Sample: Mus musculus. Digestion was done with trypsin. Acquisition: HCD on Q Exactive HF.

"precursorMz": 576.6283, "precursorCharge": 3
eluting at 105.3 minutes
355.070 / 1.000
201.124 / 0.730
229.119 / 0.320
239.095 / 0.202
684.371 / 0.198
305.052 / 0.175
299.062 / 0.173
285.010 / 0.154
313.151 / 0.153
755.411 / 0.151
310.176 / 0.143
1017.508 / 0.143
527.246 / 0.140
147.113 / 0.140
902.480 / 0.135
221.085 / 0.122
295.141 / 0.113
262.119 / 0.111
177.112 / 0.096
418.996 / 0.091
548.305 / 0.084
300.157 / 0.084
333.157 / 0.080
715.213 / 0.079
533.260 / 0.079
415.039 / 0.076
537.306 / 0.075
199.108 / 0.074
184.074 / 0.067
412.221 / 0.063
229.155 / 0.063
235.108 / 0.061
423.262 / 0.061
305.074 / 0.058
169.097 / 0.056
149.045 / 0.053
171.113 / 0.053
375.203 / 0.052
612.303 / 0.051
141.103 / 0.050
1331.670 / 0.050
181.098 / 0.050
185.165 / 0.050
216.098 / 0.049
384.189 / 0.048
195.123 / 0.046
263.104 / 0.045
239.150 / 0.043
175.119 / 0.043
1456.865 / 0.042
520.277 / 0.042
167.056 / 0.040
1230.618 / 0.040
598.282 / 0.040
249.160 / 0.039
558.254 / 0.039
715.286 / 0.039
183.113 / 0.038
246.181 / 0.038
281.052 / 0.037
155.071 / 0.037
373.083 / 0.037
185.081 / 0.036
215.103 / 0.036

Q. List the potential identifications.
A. DLAPTNVDFAFNLYK (confidence 0.99)

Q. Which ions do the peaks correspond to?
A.
y_1 147.113
y_2 310.176
y_3 423.262
y_4 537.306
y_5 684.371
y_6 755.411
y_7 902.480
y_8 1017.508
y_10 1230.618
y_11 1331.670
b_2 229.119
b_3 300.157
b_6 612.303
y_4-NH3 520.277
a_2 201.124
internal PTN-H2O 295.141
internal PTN 313.151
internal AFN 333.157
internal FNL 375.203
internal APTN 384.189
internal PTNV 412.221
internal PTNVD 527.246